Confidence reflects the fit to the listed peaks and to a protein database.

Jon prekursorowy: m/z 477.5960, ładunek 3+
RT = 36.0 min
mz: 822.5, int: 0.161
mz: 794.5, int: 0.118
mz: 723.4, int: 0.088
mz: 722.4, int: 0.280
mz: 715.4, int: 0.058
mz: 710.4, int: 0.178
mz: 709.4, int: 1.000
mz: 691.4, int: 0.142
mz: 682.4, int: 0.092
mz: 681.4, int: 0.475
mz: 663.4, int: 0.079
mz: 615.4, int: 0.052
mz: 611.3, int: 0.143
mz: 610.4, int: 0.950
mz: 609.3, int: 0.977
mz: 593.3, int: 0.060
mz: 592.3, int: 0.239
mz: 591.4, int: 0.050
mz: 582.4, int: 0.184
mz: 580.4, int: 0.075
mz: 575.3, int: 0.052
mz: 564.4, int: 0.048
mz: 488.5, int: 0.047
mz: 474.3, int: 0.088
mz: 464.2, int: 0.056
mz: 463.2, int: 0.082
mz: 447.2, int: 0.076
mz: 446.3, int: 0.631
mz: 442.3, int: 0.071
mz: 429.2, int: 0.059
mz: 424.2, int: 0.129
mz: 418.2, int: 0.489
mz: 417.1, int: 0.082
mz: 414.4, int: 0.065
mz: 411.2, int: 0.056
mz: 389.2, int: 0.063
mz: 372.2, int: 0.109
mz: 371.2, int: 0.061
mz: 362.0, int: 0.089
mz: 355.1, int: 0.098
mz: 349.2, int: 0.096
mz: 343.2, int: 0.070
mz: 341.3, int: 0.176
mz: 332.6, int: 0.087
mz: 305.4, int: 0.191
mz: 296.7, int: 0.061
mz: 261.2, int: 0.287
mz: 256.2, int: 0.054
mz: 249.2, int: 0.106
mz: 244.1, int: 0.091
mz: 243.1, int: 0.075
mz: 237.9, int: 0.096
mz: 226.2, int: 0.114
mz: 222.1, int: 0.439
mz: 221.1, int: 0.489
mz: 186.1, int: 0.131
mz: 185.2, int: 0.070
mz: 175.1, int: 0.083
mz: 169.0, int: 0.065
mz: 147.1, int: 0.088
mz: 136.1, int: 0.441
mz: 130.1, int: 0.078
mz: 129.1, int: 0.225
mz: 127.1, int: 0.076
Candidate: EGRVPAVIYGQNK - 99%
Mods: none | Monoisotopic mass: 1429.7678 Da | Precursor error: -1.1 ppm | Matched intensity: 50% | Bond coverage: 9 of 12 | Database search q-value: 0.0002 | From protein: Large ribosomal subunit protein bL25 (rplY, A0A147HRU2) | Protein positions: 26-38 | Observed mass: 1429.766 Da
Identified fragments:
709.4,b7
609.3,y5
446.3,y4
136.1,Y immonium
261.2,y2
722.4,y6
592.3,b6-H2O or y5-NH3
129.1,y1-H2O
710.4,b7 M+1
822.5,b8
691.4,b7-H2O
424.2,b4-H2O
372.2,y3-NH3
355.1,b7++
362.0,y6++
147.1,y1
723.4,y6 M+1
447.2,y4 M+1
243.1,y2-H2O
442.3,b4
343.2,b3
169.0,b2-H2O
389.2,y3
371.2,y3-H2O
429.2,y4-NH3
411.2,y7++

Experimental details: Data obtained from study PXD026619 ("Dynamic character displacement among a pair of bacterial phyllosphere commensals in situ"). Organisms in this study: Rhizobium sp. Leaf68 and Sphingomonas sp. Leaf257. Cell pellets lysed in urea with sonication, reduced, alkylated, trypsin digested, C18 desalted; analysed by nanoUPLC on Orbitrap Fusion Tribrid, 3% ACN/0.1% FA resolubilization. Protease for the digest: trypsin. The instrument was Orbitrap Fusion, and the fragmentation method was HCD. Fragment tolerance: 0.5 m/z.